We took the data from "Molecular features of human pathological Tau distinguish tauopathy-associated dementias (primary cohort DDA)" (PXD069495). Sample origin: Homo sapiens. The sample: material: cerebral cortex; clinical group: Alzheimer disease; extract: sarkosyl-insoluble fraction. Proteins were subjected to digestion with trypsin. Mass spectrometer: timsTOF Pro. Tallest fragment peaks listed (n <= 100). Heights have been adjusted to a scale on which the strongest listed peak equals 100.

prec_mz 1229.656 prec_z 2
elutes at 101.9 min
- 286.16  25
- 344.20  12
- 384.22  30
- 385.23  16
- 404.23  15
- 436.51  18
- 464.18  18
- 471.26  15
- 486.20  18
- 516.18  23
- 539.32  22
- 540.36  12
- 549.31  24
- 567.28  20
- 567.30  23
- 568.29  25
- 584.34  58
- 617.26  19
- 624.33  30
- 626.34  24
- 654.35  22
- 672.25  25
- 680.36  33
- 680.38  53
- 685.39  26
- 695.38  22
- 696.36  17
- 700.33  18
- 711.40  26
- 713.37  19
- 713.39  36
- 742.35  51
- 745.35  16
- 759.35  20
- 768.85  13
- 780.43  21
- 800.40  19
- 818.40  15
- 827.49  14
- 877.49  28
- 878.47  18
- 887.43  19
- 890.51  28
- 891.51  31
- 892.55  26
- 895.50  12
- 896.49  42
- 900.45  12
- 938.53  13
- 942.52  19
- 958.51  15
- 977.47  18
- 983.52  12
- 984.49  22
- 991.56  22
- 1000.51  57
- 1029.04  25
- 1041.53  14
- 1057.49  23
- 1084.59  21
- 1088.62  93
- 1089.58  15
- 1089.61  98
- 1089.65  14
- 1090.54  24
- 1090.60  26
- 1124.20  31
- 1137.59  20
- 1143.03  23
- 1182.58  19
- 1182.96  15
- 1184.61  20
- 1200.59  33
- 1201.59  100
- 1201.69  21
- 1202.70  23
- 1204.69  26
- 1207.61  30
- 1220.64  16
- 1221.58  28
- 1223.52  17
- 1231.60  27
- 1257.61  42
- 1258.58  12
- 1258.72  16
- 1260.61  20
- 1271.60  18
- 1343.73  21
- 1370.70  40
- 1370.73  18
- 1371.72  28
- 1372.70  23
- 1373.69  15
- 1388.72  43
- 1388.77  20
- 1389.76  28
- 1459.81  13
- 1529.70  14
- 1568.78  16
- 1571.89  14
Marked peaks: 404.23 is y3 +WAK; 567.28 is y4 +Y; 680.38 is y5 +I; 890.51 is y7 +PI; 991.56 is y8 +T; 1088.62 is y9 +P; 1201.69 is y10 +L; 1258.72 is y11 +G; 1571.89 is y14 +IAE; 384.22 is b4; 471.26 is b5 +S; 584.34 is b6 +L; 713.39 is b7 +E; 887.43 is b8 +C(+71.04); 1000.51 is b9 +I; 1200.59 is b11 +AE; 1257.61 is b12 +G; 1370.70 is b13 +L; 1568.78 is b15 +PT; 1370.73 is y12-NH3; 685.39 is y12-H2O++; 1029.04 is y18-H2O++; 567.30 is b6-NH3; 695.38 is b7-H2O; 696.36 is b7-NH3; 1182.58 is b11-H2O; 1220.64 is precursor-H2O++; 891.51 is y7 isotope; 1089.61 is y9 isotope; 1202.70 is y10 isotope
Ranking:
#1 GNVLSLEC(+71.04)IAEGLPTPIIYWAK (very strong)
PTMs: propionamide on C8; Intensity explained: 38%; Backbone bonds with an ion: 14 of 21; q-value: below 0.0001; Taxon: Homo sapiens; Precursor neutral mass: 2457.297 Da; Order not shown by the fragments: G1-L4, A10-E11, P16-I17, W20-K22